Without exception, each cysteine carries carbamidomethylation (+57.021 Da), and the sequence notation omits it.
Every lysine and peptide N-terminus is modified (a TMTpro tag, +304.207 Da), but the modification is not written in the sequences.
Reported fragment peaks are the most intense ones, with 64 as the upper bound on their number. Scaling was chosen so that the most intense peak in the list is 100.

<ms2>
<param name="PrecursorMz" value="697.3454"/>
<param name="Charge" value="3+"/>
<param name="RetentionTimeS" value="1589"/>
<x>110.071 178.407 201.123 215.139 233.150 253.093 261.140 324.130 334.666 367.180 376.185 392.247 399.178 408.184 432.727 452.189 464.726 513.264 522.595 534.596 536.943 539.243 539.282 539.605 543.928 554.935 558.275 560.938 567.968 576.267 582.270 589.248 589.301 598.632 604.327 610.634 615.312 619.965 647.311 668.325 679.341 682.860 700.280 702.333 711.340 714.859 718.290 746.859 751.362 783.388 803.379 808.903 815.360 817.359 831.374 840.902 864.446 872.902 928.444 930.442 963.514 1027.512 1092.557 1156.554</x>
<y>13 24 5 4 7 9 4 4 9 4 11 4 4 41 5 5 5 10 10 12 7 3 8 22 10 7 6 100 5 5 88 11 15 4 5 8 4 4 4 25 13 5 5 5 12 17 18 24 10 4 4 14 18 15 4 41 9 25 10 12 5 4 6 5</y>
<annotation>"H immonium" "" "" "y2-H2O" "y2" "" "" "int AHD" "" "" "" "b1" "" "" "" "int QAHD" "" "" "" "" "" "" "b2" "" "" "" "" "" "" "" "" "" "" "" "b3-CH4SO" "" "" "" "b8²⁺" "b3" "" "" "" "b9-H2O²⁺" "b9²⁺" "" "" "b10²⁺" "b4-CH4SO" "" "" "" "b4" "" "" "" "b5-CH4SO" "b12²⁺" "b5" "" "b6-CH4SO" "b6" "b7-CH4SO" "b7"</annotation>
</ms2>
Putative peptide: SM(ox)EM(ox)LVEHQAHDILT
How sure: 99%
PTMs: oxidation on M2 and oxidation on M4
Calculated mass: 2089.0145 Da
Mass error: -0.0 ppm
Cleavages seen: 12 of 14
From protein: 26S proteasome non-ATPase regulatory subunit 13 (PSMD13, Q9UNM6)
Protein positions: 362-376
Organism: Homo sapiens
Observed mass: 2089.014 Da
Order taken from the database: H11-D12, L14-T15

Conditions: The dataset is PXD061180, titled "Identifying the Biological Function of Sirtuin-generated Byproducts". Biological source: Homo sapiens. Sample conditions: strain: HCT116; material: cell lysate; extract: soluble fraction after 48-58 °C heat gradient; multiplexed treatments: water control, O-acetyl-ADP-ribose, ADP-ribose, nicotinamide, NAD, AMP (1 mM each). Digestion of the proteins employed trypsin. MS instrument: Orbitrap Fusion Lumos | fragmentation: HCD.